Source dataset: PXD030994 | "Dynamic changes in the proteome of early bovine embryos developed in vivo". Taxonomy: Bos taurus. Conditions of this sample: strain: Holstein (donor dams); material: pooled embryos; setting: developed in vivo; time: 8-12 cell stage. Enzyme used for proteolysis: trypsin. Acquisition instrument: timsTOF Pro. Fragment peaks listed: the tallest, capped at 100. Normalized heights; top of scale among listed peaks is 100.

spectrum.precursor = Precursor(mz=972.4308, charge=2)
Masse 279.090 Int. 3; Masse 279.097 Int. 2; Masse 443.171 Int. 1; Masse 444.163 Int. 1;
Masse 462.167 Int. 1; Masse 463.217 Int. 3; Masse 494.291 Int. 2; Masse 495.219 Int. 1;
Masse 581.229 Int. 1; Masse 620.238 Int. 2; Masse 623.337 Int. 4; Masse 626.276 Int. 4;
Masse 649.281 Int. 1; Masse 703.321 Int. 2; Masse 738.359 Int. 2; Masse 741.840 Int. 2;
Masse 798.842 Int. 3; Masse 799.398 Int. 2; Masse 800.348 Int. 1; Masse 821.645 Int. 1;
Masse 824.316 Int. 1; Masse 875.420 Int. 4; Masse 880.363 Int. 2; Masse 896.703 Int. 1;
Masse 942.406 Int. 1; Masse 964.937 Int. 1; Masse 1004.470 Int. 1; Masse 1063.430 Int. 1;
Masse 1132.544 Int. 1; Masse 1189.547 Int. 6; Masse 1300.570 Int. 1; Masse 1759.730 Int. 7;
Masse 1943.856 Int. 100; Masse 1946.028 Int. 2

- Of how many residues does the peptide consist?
  Length: 16 residues.

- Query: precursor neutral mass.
  Applying (m/z − 1.00728) × 2 yields 1942.847 Da.

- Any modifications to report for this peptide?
  No, nothing to report.

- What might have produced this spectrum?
  ALYDYEGQEHDELSFK
Assignment confidence: near certain

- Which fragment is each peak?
  b4	463.217
y4	494.291
int(HDEL)	495.219
y5	623.337
b5	626.276
y6	738.359
y13^2	798.842
y7	875.420
y14^2	880.363
y8	1004.470
y9	1132.544
y10	1189.547
y11-18	1300.570
y14	1759.730
prec	1943.856

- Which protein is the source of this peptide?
  Protein kinase C and casein kinase substrate in neurons 2 (PACSIN2, Q1RMR9), residues 433 to 448.

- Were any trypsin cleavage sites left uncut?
  There are none.

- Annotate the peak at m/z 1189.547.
  m/z 1189.547, ion y10, the last 10 residues (GQEHDELSFK), charge 1+.